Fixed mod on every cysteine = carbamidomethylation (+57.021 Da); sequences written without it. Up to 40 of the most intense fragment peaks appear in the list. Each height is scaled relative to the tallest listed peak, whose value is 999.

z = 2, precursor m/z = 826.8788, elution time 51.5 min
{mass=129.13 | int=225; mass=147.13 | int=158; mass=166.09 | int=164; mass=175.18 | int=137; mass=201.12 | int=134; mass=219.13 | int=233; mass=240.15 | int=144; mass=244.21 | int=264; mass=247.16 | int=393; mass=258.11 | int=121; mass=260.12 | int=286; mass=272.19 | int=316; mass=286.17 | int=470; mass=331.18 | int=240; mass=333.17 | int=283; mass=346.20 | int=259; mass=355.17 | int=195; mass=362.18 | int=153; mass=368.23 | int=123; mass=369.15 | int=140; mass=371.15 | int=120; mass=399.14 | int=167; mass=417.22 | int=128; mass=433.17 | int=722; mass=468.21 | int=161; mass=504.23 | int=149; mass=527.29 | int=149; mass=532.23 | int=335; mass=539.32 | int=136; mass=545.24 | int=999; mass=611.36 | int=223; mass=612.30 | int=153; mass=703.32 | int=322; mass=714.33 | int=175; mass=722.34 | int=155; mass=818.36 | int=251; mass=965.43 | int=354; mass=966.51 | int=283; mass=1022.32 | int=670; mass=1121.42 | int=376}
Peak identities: y1 at 147.13, y3 at 333.17, y5 at 545.24, y7 at 703.32, y8 at 818.36, y9 at 965.43, y10 at 1022.32, y11 at 1121.42, b3 at 286.17, b4 at 433.17, b5 at 532.23, y1-H2O at 129.13, y5-H2O at 527.29, a5 at 504.23, a3 or y2-H2O at 258.11
Best hit: ADVM[Oxidation]VVGFDGTPDGEK
Confidence: high, 95%
Intensity explained: 53% | Backbone bonds with an ion: 10 of 15 | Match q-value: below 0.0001 | Precursor neutral mass: 1651.743 Da | Order not shown by the fragments: A1-V3, G10-T11, P12-D13, G14-E15

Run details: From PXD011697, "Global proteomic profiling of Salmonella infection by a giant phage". Source organism: Salmonella phage SPN3US. Experimental condition: material: cells; medium: M9CA medium with glucose. The protease here was trypsin. The measurements were made on Orbitrap Fusion Lumos. Fragment m/z values are accurate only to about 0.5.